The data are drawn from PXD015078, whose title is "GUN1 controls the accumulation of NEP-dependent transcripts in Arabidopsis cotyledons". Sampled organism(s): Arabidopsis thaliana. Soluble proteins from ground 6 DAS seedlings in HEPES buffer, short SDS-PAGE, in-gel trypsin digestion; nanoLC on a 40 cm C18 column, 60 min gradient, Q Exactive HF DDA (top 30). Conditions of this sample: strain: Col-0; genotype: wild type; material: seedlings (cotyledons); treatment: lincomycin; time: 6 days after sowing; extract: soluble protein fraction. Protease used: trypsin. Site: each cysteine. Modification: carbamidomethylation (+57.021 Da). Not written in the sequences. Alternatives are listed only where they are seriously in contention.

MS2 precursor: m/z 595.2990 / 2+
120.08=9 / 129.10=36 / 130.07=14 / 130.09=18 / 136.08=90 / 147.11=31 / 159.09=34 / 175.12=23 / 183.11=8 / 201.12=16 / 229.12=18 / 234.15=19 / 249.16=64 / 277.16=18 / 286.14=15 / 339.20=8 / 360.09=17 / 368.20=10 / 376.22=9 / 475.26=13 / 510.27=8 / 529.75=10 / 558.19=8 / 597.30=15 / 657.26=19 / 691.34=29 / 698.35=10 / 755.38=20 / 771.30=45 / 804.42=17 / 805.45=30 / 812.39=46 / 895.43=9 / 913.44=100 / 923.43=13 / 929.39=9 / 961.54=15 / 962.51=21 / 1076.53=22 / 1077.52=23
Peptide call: LYTGGTSSFTR, probability 99%
Chemical formula: C52H80N14O18
Calculated mass: 1188.5775 Da
Matched intensity: 45%
Cleavages seen: 7 of 10
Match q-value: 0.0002
Order taken from the database: L1-Y2, S8-T10
Identified fragments:
  120.08 immonium F
  136.08 immonium Y
  175.12 y1
  249.16 a2
  277.16 b2
  510.27 y4
  529.75 y10-H2O++
  597.30 y5
  698.35 y6
  755.38 y7
  812.39 y8
  895.43 y9-H2O
  913.44 y9